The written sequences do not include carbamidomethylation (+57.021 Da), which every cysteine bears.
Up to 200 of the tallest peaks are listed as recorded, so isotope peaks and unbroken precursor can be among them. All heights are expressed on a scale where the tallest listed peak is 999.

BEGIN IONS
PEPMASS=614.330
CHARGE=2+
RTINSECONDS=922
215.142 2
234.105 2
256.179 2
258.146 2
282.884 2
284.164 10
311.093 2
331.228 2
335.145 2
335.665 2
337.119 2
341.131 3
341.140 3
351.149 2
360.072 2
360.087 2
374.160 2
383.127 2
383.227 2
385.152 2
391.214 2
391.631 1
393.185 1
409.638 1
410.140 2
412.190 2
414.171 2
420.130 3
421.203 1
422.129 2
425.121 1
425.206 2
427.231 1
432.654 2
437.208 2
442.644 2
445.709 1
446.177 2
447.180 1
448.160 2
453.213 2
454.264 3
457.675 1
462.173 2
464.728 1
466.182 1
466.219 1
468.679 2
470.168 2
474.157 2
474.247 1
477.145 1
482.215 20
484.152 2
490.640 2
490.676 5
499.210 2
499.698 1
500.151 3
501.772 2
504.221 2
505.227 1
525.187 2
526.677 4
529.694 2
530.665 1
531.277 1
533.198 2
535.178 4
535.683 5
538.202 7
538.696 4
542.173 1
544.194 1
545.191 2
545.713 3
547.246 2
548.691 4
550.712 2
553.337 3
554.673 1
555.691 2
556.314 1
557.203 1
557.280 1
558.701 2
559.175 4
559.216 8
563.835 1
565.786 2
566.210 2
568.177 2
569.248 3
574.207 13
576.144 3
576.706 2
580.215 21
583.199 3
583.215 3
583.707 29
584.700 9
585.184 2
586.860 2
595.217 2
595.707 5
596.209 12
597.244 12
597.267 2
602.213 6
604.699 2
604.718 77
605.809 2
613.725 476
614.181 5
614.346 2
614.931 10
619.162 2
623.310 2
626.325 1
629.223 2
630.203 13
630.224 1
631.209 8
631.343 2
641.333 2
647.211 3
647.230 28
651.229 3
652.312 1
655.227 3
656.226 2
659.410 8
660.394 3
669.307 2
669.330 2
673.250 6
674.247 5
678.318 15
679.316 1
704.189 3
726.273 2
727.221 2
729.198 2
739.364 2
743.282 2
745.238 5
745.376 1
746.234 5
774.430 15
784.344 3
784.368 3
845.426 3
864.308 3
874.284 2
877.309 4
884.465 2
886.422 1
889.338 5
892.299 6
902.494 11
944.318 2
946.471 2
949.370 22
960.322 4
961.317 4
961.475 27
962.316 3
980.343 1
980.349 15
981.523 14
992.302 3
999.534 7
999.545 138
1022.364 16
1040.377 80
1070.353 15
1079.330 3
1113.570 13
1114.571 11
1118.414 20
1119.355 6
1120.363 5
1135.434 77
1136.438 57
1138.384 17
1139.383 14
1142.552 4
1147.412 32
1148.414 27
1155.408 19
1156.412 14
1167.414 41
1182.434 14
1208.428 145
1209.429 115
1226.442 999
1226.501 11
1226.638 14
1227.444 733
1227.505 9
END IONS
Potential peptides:
#1 LDPQDASGILAK, 0.90
Formula: C53H90N14O19 | Bonds covered: 6 of 11 | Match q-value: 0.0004 | Protein: Thioredoxin domain-containing protein (Amuc_1484, B2UL33) | Residues: 193-204 | Organism: Akkermansia muciniphila | Neutral mass: 1226.645 Da
Peak assignments: y3 at 331.228; b4-NH3 at 437.208; b5 at 569.248; precursor-NH3 2+ at 605.809; y7 at 659.410; y8 at 774.430; b8 at 784.344; y9 at 902.494; y10-H2O at 981.523; y10 at 999.545

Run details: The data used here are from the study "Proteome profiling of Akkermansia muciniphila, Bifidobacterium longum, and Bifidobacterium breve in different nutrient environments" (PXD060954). The specimen is from Akkermansia muciniphila ATCC BAA-835. Sample details: strain: ATCC BAA-835; treatment: monoculture; medium: BHI base medium; material: cell pellet; time: 24 h. Proteins were cut into peptides with trypsin. The measurements were made on timsTOF Pro.